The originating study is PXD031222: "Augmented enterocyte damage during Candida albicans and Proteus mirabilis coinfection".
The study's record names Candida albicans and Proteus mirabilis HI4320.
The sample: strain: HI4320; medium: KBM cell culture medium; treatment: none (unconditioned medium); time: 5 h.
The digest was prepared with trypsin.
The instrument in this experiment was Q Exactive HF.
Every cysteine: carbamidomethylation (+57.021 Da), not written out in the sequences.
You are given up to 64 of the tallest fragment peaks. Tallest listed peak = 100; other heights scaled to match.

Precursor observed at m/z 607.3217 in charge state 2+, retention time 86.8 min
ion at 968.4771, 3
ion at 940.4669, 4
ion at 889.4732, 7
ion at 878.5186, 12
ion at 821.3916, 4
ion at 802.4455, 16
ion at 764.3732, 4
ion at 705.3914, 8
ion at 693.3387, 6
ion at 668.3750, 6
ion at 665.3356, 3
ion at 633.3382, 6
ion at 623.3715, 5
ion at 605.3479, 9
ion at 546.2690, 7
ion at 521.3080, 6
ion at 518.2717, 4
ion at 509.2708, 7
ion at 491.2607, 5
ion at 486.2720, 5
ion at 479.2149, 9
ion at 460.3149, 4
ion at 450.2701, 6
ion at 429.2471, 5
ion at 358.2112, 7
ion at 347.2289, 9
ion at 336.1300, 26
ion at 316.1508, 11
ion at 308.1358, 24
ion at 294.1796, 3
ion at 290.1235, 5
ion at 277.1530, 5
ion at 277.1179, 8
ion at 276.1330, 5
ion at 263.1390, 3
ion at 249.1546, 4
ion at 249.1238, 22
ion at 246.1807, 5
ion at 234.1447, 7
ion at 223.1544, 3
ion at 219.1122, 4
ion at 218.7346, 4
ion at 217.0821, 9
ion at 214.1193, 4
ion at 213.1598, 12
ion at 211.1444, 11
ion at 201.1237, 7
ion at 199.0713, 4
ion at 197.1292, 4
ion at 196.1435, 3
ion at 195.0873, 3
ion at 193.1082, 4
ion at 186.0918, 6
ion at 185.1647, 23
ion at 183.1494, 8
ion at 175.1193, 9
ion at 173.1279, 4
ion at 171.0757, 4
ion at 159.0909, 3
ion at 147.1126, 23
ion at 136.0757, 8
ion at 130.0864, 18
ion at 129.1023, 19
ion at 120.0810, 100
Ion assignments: 147.1126: y1 +K, 246.1807: y2 +V, 450.2701: y4 +GF, 521.3080: y5 +A, 668.3750: y6 +F, 878.5186: y8 +PL, 199.0713: b2 +[+26.0157]-DG, 336.1300: b3 +H, 546.2690: b5 +PL, 693.3387: b6 +F, 764.3732: b7 +A, 821.3916: b8 +G, 129.1023: y1-H2O, 130.0864: y1-NH3, 171.0757: a2, 308.1358: a3, 518.2717: a5, 665.3356: a6, 183.1494: int PL-CO, 195.0873: int GH, 211.1444: int PL, 219.1122: int FA, 276.1330: int FAG, 358.2112: int PLF, 429.2471: int PLFA, 486.2720: int PLFAG, 633.3382: int PLFAGF, 120.0810: imm F
Putative IDs:
  [+26.0157]-DGHPLFAGFVK	probable
Modified residues: an acetaldehyde adduct on the N-terminus; Monoisotopic mass: 1212.6291 Da; Bonds covered: 8 of 10; Species: Proteus mirabilis; Measured neutral mass: 1212.629 Da